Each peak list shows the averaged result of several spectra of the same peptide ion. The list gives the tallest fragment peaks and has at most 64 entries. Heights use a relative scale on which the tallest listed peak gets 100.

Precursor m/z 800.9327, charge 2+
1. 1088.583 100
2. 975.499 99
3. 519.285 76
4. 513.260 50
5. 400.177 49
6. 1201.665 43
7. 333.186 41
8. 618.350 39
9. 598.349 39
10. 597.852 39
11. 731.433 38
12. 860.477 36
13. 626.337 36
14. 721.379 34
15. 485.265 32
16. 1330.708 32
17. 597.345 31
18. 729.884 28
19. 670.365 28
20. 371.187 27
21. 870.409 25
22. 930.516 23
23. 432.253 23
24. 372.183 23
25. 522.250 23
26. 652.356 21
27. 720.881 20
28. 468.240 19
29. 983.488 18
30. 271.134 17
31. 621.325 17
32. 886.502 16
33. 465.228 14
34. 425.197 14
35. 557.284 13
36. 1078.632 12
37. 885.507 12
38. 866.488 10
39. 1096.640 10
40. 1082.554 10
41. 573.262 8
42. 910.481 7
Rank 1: AAQELLDEIVSVWK
Reliability: 0.99
Competing matches: nothing close
PTMs: none
Elemental formula: C73H117N17O23
Calculated monoisotopic mass: 1599.8508 Da
Intensity explained: 75%
Bonds covered: 11 of 13
Stretches of unproven order: W13-K14
Ion assignments: y2 (333.19), y3 (432.25), y4 (519.29), y5 (618.35), y6 (731.43), y7 (860.48), y8 (975.50), y9 (1088.58), y10 (1201.67), y11 (1330.71), y12++ (729.88), b3 (271.13), b4 (400.18), b5 (513.26), b6 (626.34), b8 (870.41), b9 (983.49), b10 (1082.55), y12-H2O++ (720.88), y12-NH3++ (721.38), a4 (372.18), a5 (485.27), a6 (598.35), int. QEL (371.19)

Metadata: The origin of the sample is Zea mays. MS/MS fragmentation: CID.